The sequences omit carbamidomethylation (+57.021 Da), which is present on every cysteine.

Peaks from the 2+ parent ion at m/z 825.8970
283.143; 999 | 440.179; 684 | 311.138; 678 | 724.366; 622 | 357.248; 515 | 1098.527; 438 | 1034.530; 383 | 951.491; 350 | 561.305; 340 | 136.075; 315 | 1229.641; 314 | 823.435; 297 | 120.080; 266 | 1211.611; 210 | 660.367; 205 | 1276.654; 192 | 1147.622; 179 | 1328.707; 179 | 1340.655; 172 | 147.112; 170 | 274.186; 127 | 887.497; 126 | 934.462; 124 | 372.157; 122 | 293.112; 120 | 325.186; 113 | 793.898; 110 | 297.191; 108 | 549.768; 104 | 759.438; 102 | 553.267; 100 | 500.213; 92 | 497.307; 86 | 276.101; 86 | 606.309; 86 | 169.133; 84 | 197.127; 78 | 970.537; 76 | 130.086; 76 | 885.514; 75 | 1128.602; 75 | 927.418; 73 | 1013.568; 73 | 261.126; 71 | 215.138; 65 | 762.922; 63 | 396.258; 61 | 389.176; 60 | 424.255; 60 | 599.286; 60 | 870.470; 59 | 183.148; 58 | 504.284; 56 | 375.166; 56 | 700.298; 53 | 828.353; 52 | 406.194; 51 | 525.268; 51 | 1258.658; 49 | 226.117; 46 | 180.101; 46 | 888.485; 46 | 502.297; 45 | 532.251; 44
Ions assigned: y1 = 147.112 | y3 = 357.248 | y4 = 504.284 | y5 = 561.305 | y6 = 724.366 | y7 = 823.435 | y8 = 951.491 | y9 = 1098.527 | y9++ = 549.768 | y10 = 1211.611 | y10++ = 606.309 | y11 = 1340.655 | b2 = 311.138 | b3 = 440.179 | b4 = 553.267 | b5 = 700.298 | b6 = 828.353 | b7 = 927.418 | y1-NH3 = 130.086 | y5-CH4SO = 497.307 | y6-CH4SO = 660.367 | y7-CH4SO = 759.438 | y8-CH4SO = 887.497 | y8-NH3 = 934.462 | y9-CH4SO = 1034.530 | y11-CH4SO = 1276.654 | a2 = 283.143 | a4 = 525.268 | prec-CH4SO++ = 793.898 | int IM(+15.99) = 261.126 | int M(+15.99)Q = 276.101 | int YE = 293.112 | int M(+15.99)QV = 375.166 | int YEI = 406.194 | imm F = 120.080 | imm Y = 136.075
Assignment: FYEIM(+15.99)QVYGM(+15.99)PLK
ID confidence: 99%
Mods: oxidation on M5 and oxidation on M10 | Formula: C77H115N15O21S2 | Mass error: -2.4 ppm | Bond coverage: 10 of 12 | Order not shown by the fragments: F1-Y2, P11-L12

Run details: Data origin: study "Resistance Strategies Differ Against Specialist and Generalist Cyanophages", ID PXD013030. Enzyme: trypsin. MS instrument: Q Exactive | fragmentation: HCD.